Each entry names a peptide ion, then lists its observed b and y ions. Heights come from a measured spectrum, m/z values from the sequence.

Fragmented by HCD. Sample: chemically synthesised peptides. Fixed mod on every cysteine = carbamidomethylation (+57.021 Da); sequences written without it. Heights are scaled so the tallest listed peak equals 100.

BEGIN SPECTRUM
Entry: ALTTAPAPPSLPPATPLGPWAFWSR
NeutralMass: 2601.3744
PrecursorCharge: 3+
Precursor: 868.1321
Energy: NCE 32
m/z, Intensity, assignment
1216.626, 100, y10
1006.489, 93, y8
791.912, 88, y14++
949.468, 73, y7
666.336, 36, y5
608.817, 31, y10++
989.023, 31, y18++
1582.817, 31, y14
1119.573, 30, y9
595.299, 30, y4
185.128, 24, b2
458.261, 23, b5
475.238, 20, y7++
1485.764, 17, y13
852.415, 14, y6
1020.572, 14, b11
262.151, 14, y2
503.748, 13, y8++
END SPECTRUM

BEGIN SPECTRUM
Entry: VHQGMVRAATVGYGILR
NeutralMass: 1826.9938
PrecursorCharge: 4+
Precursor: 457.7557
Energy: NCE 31
m/z, Intensity, assignment
458.309, 100, y4
237.135, 27, b2
526.277, 26, b10++
288.203, 18, y2
604.322, 15, b12++
678.393, 15, y6
175.119, 14, y1
475.753, 10, b9++
621.372, 9, y5
401.287, 8, y3
365.193, 7, b3
575.811, 3, b11++
440.235, 3, b8++
311.190, 3, y5++
714.364, 2, b14++
1051.547, 2, b10
201.147, 1, y3++
950.499, 1, b9
1207.636, 1, b12
422.215, 1, b4
END SPECTRUM

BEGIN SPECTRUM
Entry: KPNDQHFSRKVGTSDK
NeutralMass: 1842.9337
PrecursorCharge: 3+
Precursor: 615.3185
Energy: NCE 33
m/z, Intensity, assignment
858.427, 100, y15++
849.421, 33, b15++
809.900, 25, y14++
147.113, 19, y1
695.365, 17, y12++
752.879, 12, y13++
606.309, 8, y6
583.283, 7, b5
507.241, 7, y5
END SPECTRUM

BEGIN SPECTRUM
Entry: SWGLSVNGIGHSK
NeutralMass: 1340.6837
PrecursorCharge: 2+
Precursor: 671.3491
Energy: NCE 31
m/z, Intensity, assignment
1068.580, 100, y11
898.474, 90, y9
331.140, 70, b3
274.119, 55, b2
712.374, 41, y7
428.225, 32, y4
811.442, 26, y8
598.331, 20, y6
1011.558, 16, y10
534.793, 12, y11++
234.145, 11, y2
371.204, 10, y3
147.113, 7, y1
444.224, 6, b4
627.833, 6, y12++
541.309, 5, y5
449.741, 4, y9++
506.283, 3, y10++
531.256, 3, b5
1108.553, 2, b11
406.225, 2, y8++
356.690, 1, y7++
END SPECTRUM